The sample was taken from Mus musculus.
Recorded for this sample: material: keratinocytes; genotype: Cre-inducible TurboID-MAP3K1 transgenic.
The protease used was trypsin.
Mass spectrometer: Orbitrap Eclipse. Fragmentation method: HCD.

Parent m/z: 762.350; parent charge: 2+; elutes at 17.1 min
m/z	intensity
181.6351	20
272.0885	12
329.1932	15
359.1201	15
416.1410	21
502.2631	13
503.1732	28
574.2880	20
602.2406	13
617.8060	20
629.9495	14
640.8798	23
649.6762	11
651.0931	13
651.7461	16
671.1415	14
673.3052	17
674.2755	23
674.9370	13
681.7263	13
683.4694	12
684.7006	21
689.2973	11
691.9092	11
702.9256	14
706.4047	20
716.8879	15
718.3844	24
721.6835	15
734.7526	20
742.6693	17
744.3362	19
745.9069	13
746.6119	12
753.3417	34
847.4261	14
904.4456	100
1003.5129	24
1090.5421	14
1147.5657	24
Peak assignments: y3 329.19, y7 718.38, y8 847.43, y9 904.45, y10 1003.51, y10++ 502.26, y11 1090.54, y12 1147.57, y12++ 574.29, y13++ 617.81, b3-H2O 272.09, b4-H2O 359.12, b5-H2O 416.14, b6-H2O 503.17, b7-H2O 602.24, precursor-H2O++ 753.34
Best match: (+27.99)-SSSSGSVGESSSKGPR
How sure: 40%
Lower-ranked matches: S(+27.99)SSSGSVGESSSKGPR 15%; SS(+27.99)SSGSVGESSSKGPR 15%; SSS(+27.99)SGSVGESSSKGPR 15%
The fragments leave the site open.
Species: Homo sapiens
Neutral mass: 1522.685 Da